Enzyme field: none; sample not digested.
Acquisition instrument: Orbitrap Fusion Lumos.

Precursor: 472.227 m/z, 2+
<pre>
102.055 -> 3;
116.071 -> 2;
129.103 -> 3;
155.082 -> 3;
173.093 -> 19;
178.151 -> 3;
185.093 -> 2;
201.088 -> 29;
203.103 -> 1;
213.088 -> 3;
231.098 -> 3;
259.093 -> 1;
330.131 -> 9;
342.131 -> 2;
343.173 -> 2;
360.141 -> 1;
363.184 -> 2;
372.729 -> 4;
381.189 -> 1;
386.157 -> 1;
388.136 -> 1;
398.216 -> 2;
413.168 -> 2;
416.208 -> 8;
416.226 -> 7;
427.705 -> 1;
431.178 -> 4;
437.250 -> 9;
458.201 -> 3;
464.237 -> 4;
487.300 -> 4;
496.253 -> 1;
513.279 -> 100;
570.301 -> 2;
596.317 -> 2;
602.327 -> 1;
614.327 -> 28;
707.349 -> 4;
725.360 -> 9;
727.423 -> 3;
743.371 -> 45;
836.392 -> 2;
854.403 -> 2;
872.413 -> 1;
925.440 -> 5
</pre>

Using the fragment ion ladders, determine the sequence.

The 2+ precursor ion, m/z 472.227, has neutral mass 942.439 Da.

y ions, from the C-terminus, starting at water plus a proton (19.018):
y1 116.071: +97.053 = P
y ion 416.226: +300.155 = a gap, left open
y ion 513.279: +97.053 = P
y ion 614.327: +101.048 = T
y ion 743.371: +129.044 = E
y ion 872.413: +129.042 = E
Delta (MH+ - last y): 71.03 = A

Stepping through the b ions from the N-terminus, beginning from a proton (1.007):
b2 201.088: +200.081 = maybe A + E, or C + P; order not shown
b3 330.131: +129.043 = E
b4 431.178: +101.047 = T

From these steps alone: AEETP(300.155 Da)P.

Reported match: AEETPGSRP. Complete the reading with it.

GSR weighs 300.155, for the gap of 300.155.
Calculated mass 942.441 Da; observed 942.439 Da.

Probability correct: 99%
Fragment matches:
116.07 y1
416.23 y4
513.28 y5
614.33 y6
743.37 y7
872.41 y8
201.09 b2
330.13 b3
431.18 b4
398.22 y4-H2O
496.25 y5-NH3
596.32 y6-H2O
725.36 y7-H2O
363.18 y7-H2O^2+
854.40 y8-H2O
427.71 y8-H2O^2+
413.17 b4-H2O
173.09 a2
155.08 int(PG)
203.10 int(ET-CO)
213.09 int(ET-H2O)
231.10 int(ET)
259.09 int(EE)
342.13 int(EET-H2O)
360.14 int(EET)
102.06 imm(E)